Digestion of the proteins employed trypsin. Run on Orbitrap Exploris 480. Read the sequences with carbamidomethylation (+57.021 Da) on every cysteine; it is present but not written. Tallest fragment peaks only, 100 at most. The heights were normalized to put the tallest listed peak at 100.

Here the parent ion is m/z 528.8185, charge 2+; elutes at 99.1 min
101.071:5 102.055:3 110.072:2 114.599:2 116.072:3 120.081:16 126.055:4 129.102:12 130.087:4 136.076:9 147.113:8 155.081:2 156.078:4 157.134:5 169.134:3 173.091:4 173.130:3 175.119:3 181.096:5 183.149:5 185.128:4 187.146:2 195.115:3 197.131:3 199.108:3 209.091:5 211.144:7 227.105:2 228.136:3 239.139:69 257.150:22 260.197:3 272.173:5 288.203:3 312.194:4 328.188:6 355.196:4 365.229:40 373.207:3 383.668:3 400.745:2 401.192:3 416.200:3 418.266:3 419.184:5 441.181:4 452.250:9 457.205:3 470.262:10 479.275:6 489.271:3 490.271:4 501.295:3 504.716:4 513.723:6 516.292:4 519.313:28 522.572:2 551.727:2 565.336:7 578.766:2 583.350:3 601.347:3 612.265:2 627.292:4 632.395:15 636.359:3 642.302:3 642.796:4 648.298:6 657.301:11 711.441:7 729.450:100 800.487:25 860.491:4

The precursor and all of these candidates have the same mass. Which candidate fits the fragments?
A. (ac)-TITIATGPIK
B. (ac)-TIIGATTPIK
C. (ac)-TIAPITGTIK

C
Totals of matched b and y ions: 5 for A, 5 for B and 11 for C.

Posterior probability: 0.99
Matched peaks:
ion	m/z
y1	147.113
y2	260.197
y4	418.266
y5	519.313
y6	632.395
y7	729.450
y7++	365.229
y8	800.487
y8++	400.745
b2	257.150
b3	328.188
y1-H2O	129.102
y1-NH3	130.087
y7-H2O	711.441
b2-H2O	239.139
a1	116.072
internal-IA-CO	157.134
internal-PI-CO	183.149
internal-IA	185.128
internal-PI	211.144
internal-PIT	312.194
internal-ITGT	373.207
internal-PITGT	470.262